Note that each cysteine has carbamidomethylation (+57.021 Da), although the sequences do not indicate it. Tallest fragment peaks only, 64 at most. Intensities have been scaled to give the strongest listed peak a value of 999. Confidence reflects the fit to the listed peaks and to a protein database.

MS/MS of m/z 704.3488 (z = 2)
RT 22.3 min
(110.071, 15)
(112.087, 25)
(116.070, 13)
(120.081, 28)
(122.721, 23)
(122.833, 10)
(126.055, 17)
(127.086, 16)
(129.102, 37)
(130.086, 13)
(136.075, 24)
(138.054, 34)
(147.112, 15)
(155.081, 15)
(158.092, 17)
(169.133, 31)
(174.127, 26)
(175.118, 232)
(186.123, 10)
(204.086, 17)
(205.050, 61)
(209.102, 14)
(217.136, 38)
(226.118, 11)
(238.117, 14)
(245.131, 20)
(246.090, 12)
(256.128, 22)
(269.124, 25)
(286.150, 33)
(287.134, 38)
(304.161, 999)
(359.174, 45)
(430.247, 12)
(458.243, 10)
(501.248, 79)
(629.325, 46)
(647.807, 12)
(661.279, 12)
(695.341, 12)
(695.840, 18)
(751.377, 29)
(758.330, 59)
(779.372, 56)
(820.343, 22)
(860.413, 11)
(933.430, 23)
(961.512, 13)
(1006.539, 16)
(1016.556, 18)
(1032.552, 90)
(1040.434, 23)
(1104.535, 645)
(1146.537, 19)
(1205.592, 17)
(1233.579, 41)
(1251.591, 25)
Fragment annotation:
- y_2, 304.161
- b_10, 1104.535
- y_1, 175.118
- b_7, 779.372
- y_5, 629.325
- b_3, 359.174
- b_11, 1233.579
- a_2, 217.136
- y_2-NH3, 287.134
- y_2-H2O, 286.150
- a_7, 751.377
- imm R-NH3, 112.087
- y_8-NH3, 933.430
- y_7-NH3, 820.343
- b_2, 245.131
- y_10-NH3, 1146.537
- precursor-NH3++, 695.840
- y_1-NH3, 158.092
- y_11++, 647.807
- a_4, 430.247
- precursor-H2O++, 695.341
- internal-MN, 246.090
- b_4, 458.243
Peptide matches:
- IMNVIGEPIDER + a sodium ion in place of a proton (+21.982 Da) (site open), probability 90%
Protein: ATP synthase F(1) complex catalytic subunit beta, mitochondrial (Atp5f1b, P56480); Position in protein: 144-155; Taxon: Mus musculus; Measured neutral mass: 1406.683 Da

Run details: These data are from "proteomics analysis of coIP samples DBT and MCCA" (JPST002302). The sample under study is from Mus musculus. Sample details: genotype: wild type; treatment: IgG control pull-down. Protease used: trypsin. Precursors were fragmented using HCD; instrument: Q Exactive.